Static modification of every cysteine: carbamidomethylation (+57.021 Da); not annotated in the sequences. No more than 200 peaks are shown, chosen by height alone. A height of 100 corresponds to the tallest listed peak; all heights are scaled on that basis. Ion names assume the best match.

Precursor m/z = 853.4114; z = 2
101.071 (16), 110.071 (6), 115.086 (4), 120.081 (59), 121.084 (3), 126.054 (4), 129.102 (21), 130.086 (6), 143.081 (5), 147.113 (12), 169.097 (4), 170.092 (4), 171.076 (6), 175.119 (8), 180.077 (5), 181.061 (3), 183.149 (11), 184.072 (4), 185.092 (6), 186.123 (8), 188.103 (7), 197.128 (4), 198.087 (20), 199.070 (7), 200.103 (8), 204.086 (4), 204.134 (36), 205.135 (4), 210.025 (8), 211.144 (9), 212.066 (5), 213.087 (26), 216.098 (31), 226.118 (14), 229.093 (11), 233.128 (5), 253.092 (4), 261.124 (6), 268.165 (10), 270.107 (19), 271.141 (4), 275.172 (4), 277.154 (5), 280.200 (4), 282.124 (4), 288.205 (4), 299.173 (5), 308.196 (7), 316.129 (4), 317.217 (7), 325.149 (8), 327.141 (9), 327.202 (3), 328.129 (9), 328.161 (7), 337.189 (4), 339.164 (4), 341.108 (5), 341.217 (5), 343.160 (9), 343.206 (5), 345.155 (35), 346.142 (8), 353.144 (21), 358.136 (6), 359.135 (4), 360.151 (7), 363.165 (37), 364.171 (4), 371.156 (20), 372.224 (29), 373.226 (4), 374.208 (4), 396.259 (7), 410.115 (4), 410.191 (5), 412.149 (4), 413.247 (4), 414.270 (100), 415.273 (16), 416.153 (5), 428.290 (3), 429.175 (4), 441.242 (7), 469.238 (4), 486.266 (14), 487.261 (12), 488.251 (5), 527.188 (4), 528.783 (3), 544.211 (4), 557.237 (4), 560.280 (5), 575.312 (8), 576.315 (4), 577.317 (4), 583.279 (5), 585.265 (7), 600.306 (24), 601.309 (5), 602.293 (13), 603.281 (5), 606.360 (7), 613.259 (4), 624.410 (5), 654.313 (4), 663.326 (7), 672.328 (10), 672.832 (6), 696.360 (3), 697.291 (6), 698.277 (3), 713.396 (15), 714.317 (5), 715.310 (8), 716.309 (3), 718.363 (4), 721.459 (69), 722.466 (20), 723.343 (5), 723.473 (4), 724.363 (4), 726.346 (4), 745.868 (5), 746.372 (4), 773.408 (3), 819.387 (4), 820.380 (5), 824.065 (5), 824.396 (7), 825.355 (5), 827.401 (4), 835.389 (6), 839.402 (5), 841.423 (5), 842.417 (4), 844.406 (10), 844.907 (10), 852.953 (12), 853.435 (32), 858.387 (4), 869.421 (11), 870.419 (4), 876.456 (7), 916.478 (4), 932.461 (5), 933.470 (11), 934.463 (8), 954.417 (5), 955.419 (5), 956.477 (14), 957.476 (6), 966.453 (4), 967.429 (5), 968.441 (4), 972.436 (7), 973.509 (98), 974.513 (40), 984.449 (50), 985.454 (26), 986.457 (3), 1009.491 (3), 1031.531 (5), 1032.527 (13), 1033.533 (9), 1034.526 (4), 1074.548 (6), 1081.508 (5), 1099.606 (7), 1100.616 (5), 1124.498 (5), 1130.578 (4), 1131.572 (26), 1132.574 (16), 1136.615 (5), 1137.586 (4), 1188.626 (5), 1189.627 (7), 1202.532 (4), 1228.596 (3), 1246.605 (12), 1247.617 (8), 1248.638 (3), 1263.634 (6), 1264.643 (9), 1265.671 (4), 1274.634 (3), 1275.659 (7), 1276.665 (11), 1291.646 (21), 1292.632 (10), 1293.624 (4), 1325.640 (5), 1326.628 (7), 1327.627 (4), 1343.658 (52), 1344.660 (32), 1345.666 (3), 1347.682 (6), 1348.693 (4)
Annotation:
973.509	y8
120.081	imm(F)
1343.658	y12
974.513	y8 iso1
363.165	b3
345.155	b3-H2O
1344.660	y12 iso1
216.098	b2
372.224	y3
1131.572	y10
213.087	PD internal
600.306	y5
129.102	y1-H2O
371.156	PDGT internal
198.087	b2-H2O
270.107	PDG internal
101.071	a1
1132.574	y10 iso1
713.396	y6
226.118	PQ internal
486.266	y4
956.477	y8-NH3
602.293	PYINN internal
1246.605	y11
147.113	y1
487.261	y8++
229.093	NN internal
672.328	y12++
844.907	precursor-H2O++ iso1
844.406	precursor-H2O++
346.142	b3-NH3
1247.617	y11 iso1
715.310	b7-H2O
188.103	a2
876.456	y7
199.070	b2-NH3
663.326	y12-H2O++
1326.628	y12-NH3
672.832	y12++ iso1
130.086	y1-NH3
261.124	PY internal
1074.548	y9
957.476	y8-NH3 iso1
185.092	PD-CO internal
583.279	y5-NH3
488.251	PYIN internal
601.309	y5 iso1
745.868	y13++
277.154	YI internal
1325.640	y12-H2O
233.128	PY-CO internal
746.372	y13++ iso1
469.238	y4-NH3
374.208	PYI internal
364.171	b3 iso1
373.226	y3 iso1
557.237	b5-H2O
1327.627	y12-NH3 iso1
275.172	y2
528.783	y9-H2O++
121.084	imm(F) iso1
716.309	b7-H2O iso1
1228.596	y11-H2O
696.360	y6-NH3
1345.666	y12 iso2
Likeliest peptide: QSFPDGTPYINNPQK - 99%
Mods: none
Calculated mass: 1704.8107 Da
Error: -1.5 ppm
Intensity explained: 46%
Cleavages seen: 13 of 14

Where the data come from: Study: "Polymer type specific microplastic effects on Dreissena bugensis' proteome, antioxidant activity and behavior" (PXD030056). The sample originates from Dreissena rostriformis bugensis. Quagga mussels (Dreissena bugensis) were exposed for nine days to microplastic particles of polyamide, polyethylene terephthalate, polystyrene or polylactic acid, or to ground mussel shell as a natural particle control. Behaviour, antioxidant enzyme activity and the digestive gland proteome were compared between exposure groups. Conditions of this sample: material: digestive gland. Proteolysis was carried out with trypsin. MS/MS acquired on Q Exactive HF-X.